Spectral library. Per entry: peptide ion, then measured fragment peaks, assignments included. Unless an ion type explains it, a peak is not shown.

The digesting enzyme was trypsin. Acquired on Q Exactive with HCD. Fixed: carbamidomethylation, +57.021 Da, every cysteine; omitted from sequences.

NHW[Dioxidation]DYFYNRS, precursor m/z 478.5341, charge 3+
110.071 72 immonium H
120.081 999 immonium F
136.075 899 immonium Y
159.091 72 immonium W
235.082 77 b2-NH3
252.109 163 b2
376.193 179 y3
470.176 49 b3
539.256 610 y4
568.179 75 b4-NH3
585.205 228 b4
686.325 148 y5
720.271 92 a5
748.268 120 b5
Conf.: 90%